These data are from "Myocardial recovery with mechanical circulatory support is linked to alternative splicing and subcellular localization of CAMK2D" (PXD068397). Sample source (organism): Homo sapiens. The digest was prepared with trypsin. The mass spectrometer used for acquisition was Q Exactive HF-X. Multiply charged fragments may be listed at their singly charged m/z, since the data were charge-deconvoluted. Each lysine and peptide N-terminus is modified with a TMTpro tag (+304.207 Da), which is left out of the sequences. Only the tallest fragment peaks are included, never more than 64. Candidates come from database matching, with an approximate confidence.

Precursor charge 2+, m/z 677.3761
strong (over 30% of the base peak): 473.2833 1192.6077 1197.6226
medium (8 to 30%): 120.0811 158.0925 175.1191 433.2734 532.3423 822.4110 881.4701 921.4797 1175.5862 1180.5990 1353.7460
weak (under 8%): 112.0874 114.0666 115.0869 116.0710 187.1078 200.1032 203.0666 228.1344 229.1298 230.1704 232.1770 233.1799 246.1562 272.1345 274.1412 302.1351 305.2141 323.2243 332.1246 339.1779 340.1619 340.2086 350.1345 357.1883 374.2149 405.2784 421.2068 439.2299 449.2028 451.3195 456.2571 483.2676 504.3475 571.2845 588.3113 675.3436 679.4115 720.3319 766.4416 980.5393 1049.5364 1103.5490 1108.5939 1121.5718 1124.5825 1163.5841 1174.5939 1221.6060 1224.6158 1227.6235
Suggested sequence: QVFSDVQAR
Estimated confidence: firm, 99%
Next best: none
Modified residues: only the fixed ones
Error: +0.3 ppm
Share of listed intensity explained: 52%
Protein's organism: Homo sapiens
Precursor neutral mass: 1352.738 Da
Order not shown by the fragments: none
Identified fragments:
y4 473.2833
y1 175.1191
b5 881.4701
b1 433.2734
parent 1353.7460
b2 532.3423
y8 921.4797
y7 822.4110
imm. F 120.0811
y1-NH3 158.0925
int(VQ) 228.1344
whole tag 305.2141
y3-NH3 357.1883
y3 374.2149
b3 679.4115
y2 246.1562
y2-NH3 229.1298
a1 405.2784
int(VFSD) 449.2028
b6 980.5393
y5 588.3113
imm. R-NH3 112.0874
int(FSD) 350.1345
y6 675.3436
a2 504.3475
y5-NH3 571.2845
y4-NH3 456.2571
b4 766.4416
int(FSD-H2O) 332.1246
int(SDV) 302.1351
int(QA) 200.1032
b7 1108.5939
int(SD) 203.0666